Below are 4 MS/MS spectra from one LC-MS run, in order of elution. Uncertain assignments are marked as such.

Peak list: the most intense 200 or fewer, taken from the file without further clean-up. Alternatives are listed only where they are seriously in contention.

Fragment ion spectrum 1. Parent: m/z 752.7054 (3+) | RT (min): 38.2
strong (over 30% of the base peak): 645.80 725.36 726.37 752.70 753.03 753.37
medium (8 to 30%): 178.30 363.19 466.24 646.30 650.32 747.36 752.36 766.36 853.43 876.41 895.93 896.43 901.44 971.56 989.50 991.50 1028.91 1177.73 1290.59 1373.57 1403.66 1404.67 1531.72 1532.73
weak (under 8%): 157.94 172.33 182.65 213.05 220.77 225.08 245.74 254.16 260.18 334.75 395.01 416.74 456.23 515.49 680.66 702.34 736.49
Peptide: PRPDPSPEIEGDLQPATHGSR
How sure: high, 90%
Protein: NADH dehydrogenase [ubiquinone] 1 alpha subcomplex subunit 8 (NDUFA8, P51970)
Species: Homo sapiens
Peak assignments: {"753.03": "precursor+++ isotope", "725.36": "y7+", "753.37": "precursor+++ 2nd isotope", "752.70": "precursor+++", "645.80": "b12++", "726.37": "y7+ isotope", "1403.66": "b13+", "466.24": "b4+", "853.43": "y8+", "1290.59": "b12+", "989.50": "b9+", "1532.73": "b14+ isotope", "747.36": "b7+", "876.41": "b8+", "896.43": "y17++ isotope", "650.32": "b6+", "363.19": "y7++", "766.36": "b14++", "1531.72": "b14+", "1404.67": "b13+ isotope", "895.93": "y17++", "646.30": "b12++ isotope", "702.34": "b13++", "254.16": "b2+", "456.23": "y4+"}

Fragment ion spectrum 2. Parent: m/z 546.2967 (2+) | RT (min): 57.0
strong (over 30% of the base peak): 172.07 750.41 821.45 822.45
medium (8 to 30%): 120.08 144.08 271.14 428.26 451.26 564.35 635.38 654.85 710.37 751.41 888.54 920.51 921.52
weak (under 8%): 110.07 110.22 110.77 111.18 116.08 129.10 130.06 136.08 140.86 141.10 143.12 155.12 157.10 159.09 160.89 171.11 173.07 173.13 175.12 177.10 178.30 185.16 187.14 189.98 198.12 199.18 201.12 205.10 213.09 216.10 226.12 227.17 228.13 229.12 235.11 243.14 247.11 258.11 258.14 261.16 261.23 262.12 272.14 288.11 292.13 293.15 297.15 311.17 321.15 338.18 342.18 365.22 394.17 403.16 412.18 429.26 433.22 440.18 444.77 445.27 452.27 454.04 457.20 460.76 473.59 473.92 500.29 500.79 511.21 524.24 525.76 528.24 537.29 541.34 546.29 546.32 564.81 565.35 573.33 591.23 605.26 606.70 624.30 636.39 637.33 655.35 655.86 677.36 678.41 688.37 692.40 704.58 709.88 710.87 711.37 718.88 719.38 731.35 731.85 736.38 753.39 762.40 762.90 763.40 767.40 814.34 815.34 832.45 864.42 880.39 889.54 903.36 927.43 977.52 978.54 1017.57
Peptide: [Carbamidomethyl]-GGVADALLYR
How sure: moderate, 70%
Peak assignments: {"821.45": "y7+", "172.07": "b2+", "750.41": "y6+", "822.45": "y7+ isotope", "271.14": "b3+", "635.38": "y5+", "920.51": "y8+", "451.26": "y3+", "564.35": "y4+", "751.41": "y6+ isotope", "144.08": "a2+", "921.52": "y8+ isotope", "175.12": "y1+", "338.18": "y2+", "129.10": "int. GV-CO", "243.14": "a3+", "636.39": "y5+ isotope", "143.12": "int. VA-CO", "342.18": "b4+", "136.08": "immonium Y", "173.07": "b2+ isotope", "199.18": "int. LL-CO", "546.29": "precursor++", "171.11": "int. VA", "258.11": "int. ADA", "457.20": "b5+", "272.14": "b3+ isotope", "157.10": "int. GV", "565.35": "y4+ isotope", "460.76": "y8++", "227.17": "int. LL", "528.24": "b6+", "452.27": "y3+ isotope", "537.29": "precursor-H2O++", "228.13": "int. GVA", "321.15": "y2-NH3+"}

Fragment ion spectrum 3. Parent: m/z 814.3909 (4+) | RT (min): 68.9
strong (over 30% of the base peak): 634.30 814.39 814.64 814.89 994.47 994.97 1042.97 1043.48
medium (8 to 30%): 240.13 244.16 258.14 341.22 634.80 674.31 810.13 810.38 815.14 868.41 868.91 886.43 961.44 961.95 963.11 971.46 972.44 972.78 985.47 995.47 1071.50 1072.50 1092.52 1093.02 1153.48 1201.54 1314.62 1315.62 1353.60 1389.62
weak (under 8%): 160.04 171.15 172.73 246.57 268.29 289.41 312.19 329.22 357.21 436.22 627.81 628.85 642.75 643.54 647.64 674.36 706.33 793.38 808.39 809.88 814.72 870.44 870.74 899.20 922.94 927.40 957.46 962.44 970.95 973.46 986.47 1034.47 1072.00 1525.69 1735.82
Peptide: none found

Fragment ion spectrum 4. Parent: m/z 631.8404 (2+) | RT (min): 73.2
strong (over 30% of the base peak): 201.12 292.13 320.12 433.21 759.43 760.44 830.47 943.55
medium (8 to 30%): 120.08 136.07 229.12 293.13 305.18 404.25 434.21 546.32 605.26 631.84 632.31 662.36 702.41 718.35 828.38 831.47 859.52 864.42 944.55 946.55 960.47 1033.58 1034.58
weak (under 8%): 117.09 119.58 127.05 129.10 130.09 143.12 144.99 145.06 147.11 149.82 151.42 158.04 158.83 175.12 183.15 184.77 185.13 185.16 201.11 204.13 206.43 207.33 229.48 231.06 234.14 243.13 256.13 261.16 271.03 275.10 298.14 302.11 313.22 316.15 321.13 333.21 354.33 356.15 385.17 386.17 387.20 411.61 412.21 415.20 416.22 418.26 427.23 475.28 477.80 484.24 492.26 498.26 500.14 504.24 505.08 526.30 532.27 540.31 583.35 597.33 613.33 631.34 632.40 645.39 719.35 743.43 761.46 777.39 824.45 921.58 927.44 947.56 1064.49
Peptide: [Carbamidomethyl]-DFLAGGVAAAVSK
How sure: low, 40%
Not ruled out: D[Carbamidomethyl]FLAGGVAAAVSK (very low, 25%)
Too few site-determining ions to place the modification firmly.
Peak assignments for the leading candidate: {"292.13": "a2+", "830.47": "y10+", "320.12": "b2+", "759.43": "y9+", "943.55": "y11+", "433.21": "b3+", "760.44": "y9+ isotope", "831.47": "y10+ isotope", "120.08": "immonium F", "944.55": "y11+ isotope", "631.84": "precursor++", "702.41": "y8+", "293.13": "a2+ isotope", "546.32": "y6+", "404.25": "y4+", "434.21": "b3+ isotope", "129.10": "y1-H2O+", "321.13": "b2+ isotope", "234.14": "y2+", "475.28": "y5+", "147.11": "y1+", "185.13": "int. LA", "504.24": "b4+", "145.06": "a1+", "261.16": "int. FL", "645.39": "y7+", "415.20": "b3-H2O+", "333.21": "y3+", "302.11": "b2-H2O+", "130.09": "y1-NH3+"}

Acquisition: The sample under study is from Homo sapiens. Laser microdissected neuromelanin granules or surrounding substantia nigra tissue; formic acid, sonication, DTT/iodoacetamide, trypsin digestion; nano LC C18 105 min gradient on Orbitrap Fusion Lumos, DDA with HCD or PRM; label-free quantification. Cleaved with trypsin. The fragmentation method was HCD, and the measurements were made on Orbitrap Fusion Lumos.